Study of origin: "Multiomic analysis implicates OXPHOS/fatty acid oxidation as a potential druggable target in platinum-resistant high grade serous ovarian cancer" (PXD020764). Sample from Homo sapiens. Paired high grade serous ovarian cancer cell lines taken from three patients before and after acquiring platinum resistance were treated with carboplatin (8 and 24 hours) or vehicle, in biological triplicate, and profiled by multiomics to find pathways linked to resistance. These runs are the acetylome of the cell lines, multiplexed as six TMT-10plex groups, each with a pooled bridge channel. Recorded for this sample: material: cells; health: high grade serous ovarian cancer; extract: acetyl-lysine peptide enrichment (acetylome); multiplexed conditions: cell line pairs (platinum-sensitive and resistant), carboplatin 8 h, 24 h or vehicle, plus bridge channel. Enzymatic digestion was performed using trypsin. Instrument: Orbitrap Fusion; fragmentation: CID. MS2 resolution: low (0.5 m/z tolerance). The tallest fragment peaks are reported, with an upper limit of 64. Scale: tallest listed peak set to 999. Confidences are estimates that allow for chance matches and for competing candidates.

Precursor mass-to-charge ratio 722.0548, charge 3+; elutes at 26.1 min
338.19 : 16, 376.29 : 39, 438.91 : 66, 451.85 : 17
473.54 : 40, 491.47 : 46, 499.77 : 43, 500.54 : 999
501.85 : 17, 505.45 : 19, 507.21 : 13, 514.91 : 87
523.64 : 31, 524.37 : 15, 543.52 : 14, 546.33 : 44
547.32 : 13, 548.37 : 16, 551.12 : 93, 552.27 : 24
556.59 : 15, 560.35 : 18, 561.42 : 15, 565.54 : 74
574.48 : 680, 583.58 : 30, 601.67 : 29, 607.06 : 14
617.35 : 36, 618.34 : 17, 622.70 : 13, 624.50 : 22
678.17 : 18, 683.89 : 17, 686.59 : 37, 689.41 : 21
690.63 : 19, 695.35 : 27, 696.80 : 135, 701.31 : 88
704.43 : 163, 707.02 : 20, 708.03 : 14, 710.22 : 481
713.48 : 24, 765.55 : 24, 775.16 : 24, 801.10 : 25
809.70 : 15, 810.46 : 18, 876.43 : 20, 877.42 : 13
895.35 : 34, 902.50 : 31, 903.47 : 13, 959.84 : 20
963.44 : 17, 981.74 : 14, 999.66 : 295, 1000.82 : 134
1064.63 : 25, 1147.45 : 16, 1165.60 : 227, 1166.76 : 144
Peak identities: 376.29 -> y1, 500.54 -> y7++, 546.33 -> y2, 547.32 -> y2 isotope, 551.12 -> y8++, 574.48 -> b10-H2O++, 617.35 -> y3, 618.34 -> y3 isotope, 695.35 -> y11++, 704.43 -> y4, 902.50 -> y6, 903.47 -> y6 isotope, 999.66 -> y7, 1000.82 -> y7 isotope, 1064.63 -> b9, 1165.60 -> b10, 1166.76 -> b10 isotope
Best hit: (tmt)-SATDGNTSTTPPTSAK(ac)K(tmt) [99%]
Modifications: a TMT 6/10/11-plex tag on the N-terminus, acetylation on K16 and a TMT 6/10/11-plex tag on K17; Chemical formula: C85[13C]8H156N22[15N]2O34; Precursor error: +0.0 ppm; Matched intensity: 62%; Backbone bonds with an ion: 8 of 16; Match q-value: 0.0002; Taxon: Homo sapiens; Observed mass: 2163.143 Da